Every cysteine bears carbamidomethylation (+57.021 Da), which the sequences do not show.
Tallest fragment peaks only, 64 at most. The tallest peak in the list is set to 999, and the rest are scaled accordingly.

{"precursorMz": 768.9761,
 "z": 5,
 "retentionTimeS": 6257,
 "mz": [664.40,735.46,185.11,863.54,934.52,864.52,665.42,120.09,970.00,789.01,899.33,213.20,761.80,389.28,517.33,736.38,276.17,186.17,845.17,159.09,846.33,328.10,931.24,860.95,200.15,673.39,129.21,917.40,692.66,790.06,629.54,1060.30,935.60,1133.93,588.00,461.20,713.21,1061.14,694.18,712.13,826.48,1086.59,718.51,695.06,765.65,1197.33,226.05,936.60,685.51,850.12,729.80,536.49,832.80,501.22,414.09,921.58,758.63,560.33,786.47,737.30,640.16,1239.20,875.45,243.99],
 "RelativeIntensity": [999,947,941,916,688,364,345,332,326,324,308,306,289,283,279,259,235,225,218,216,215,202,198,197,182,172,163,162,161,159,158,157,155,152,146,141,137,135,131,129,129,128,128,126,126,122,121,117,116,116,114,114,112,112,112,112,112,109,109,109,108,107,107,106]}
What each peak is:
- y2, 276.17
- y3, 389.28
- y4, 517.33
- y5, 664.40
- y6, 735.46
- y7, 863.54
- y8, 934.52
- y14^2, 789.01
- b2, 213.20
- b5, 560.33
- b6, 673.39
- b10, 1086.59
- b13^2, 729.80
- b21^2, 1197.33
- a2, 185.11
- precursor-H2O^5, 765.65
- imm F, 120.09
- imm W, 159.09
- y5+i, 665.42
- y6+i, 736.38
- y7+i, 864.52
- y8+i, 935.60
Peptide: LVDTMIKDGLWDAFNGYHMGQTAENVAQAFQLTR
How sure: secure
PTMs: none | Formula: C170H258N46O52S2 | Monoisotopic mass: 3839.8400 Da | Intensity explained: 56% | Backbone bonds with an ion: 14 of 33 | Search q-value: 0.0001 | Precursor neutral mass: 3839.844 Da

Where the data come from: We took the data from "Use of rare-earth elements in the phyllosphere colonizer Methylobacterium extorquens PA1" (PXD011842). The sample material stems from Methylorubrum extorquens PA1. The sample: strain: PA1; material: bacterial cells. Digestion protease: trypsin. Mass spectrometer: Orbitrap Fusion. Fragmentation method: HCD. MS2 resolution: low (0.5 m/z tolerance).